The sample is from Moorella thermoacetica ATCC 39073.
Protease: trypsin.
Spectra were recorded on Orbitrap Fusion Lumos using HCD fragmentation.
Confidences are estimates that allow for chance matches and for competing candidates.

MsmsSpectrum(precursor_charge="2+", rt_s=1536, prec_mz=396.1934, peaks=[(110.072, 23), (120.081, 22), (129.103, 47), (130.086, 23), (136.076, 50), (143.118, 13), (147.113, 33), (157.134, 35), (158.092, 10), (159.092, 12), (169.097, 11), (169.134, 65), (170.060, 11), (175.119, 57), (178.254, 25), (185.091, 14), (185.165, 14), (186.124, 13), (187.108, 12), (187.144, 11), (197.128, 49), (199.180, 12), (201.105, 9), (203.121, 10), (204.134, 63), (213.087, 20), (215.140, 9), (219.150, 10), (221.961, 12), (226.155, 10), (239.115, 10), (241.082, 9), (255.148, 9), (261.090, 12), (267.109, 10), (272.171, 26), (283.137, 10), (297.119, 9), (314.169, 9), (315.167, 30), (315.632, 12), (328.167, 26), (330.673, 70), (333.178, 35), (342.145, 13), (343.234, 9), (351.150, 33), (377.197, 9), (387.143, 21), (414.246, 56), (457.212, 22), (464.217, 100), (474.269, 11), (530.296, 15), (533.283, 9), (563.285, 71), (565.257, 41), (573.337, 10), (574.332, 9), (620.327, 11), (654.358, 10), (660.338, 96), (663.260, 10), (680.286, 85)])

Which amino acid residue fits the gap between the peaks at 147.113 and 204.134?
Observed difference: 57.021. Matching residue: glycine (G). Residue mass: 57.021.

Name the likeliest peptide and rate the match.
MPVMEGK (confidence 0.99)

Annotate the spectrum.
129.103 [y1-18]; 130.086 [y1-17]; 147.113 [y1]; 186.124 [y2-18]; 187.108 [y2-17]; 201.105 [a2]; 204.134 [y2]; 315.167 [y3-18]; 328.167 [b3]; 330.673 [y6^2]; 333.178 [y3]; 457.212 [PVME internal]; 464.217 [y4]; 563.285 [y5]; 660.338 [y6]

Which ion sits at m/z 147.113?
At m/z 147.113: y1, corresponding to the last residue (K), charge 1+.

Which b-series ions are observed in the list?
b3.

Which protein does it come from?
Malate dehydrogenase (Oxaloacetate decarboxylating) (Moth_0401, Q2RLF4), residues 85 to 91; number of other genes with the same peptide: 3.

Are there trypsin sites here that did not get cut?
None present.